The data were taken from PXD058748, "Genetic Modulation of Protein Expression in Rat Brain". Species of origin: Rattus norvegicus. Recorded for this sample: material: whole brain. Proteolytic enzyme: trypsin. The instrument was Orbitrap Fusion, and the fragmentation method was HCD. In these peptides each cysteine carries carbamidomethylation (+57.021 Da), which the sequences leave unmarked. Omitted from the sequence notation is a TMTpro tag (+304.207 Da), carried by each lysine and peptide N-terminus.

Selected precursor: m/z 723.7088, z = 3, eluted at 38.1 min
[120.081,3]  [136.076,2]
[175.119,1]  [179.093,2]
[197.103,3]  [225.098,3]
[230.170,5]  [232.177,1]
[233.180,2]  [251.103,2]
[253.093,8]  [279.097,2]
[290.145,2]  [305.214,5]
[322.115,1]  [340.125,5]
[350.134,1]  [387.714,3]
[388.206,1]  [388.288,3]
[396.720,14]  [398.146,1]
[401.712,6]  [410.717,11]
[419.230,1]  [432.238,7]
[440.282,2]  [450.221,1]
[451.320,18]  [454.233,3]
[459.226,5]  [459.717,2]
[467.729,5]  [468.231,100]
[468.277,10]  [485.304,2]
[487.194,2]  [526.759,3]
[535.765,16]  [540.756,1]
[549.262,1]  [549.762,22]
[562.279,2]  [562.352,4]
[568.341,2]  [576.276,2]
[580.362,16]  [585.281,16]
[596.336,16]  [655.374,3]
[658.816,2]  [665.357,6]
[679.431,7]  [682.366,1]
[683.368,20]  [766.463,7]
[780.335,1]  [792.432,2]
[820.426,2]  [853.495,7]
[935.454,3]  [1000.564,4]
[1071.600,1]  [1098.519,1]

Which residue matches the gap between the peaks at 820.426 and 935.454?
The observed gap, 115.028, agrees with the residue mass of aspartate (D), 115.027.

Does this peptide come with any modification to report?
No, none to report.

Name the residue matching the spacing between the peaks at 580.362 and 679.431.
gap=99.069; residue=valine (V); residue mass=99.068

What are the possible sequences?
YQSHDYAFSSVEK
Estimated probability: 99%

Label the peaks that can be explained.
120.08  imm(F)
136.08  imm(Y)
197.10  internal SH-CO
225.10  internal SH
251.10  internal DY-CO
253.09  internal HD
279.10  internal DY
305.21  intact tag
322.12  internal SHD-H2O
340.13  internal SHD
350.13  internal DYA
401.71  b4-H2O^2+
410.72  b4^2+
440.28  a1
451.32  y1
459.23  b5-H2O^2+
459.72  b5-NH3^2+
468.23  b5^2+
468.28  b1
487.19  internal HDYA
540.76  b6-H2O^2+
549.76  b6^2+
562.35  y2-H2O
568.34  a2
576.28  b7-H2O^2+
580.36  y2
585.28  b7^2+
596.34  b2
655.37  a3
658.82  b8^2+
665.36  b3-H2O
679.43  y3
683.37  b3
766.46  y4
792.43  a4
820.43  b4
853.50  y5
935.45  b5
1000.56  y6
1071.60  y7
1098.52  b6

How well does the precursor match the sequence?
The theoretical m/z is 723.7085, which gives an error of +0.5 ppm.

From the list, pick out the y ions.
y1, y2, y3, y4, y5, y6 and y7.

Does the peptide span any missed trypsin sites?
Zero missed sites.

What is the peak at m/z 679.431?
The ion observed at m/z 679.431 is y3. It represents the last 3 residues (VEK), charge 1+.